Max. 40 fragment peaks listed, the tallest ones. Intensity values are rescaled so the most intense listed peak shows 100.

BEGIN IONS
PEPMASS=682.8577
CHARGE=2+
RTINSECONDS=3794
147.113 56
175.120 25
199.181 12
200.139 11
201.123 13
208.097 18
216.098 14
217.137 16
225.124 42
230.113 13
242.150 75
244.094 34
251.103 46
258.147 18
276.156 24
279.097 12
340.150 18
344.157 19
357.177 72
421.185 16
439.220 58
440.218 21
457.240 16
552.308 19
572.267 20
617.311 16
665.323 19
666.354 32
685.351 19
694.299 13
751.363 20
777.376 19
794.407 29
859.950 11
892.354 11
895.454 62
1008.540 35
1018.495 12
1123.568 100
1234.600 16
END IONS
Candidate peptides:
1) LQDLTQNIYEK	0.99
Monoisotopic mass: 1363.6983 Da
Backbone bonds with an ion: 9 of 10
Neutral mass: 1363.701 Da
Interpreted peaks: 147.113 y1 | 276.156 y2 | 439.220 y3 | 552.308 y4 | 666.354 y5 | 794.407 y6 | 895.454 y7 | 1008.540 y8 | 1123.568 y9 | 242.150 b2 | 357.177 b3 | 258.147 y2-18 | 777.376 y6-17 | 1234.600 y10-17 | 617.311 y10-18^2+ | 225.124 b2-17 | 340.150 b3-17 | 216.098 internal QD-28 | 230.113 internal TQ | 244.094 internal QD | 344.157 internal TQN | 457.240 internal LTQN

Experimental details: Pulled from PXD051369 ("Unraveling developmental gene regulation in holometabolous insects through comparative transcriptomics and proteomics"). Species sampled: Bombyx mori. Protein digestion was performed with trypsin. The spectra come from Orbitrap Exploris 480, and fragmentation was by HCD.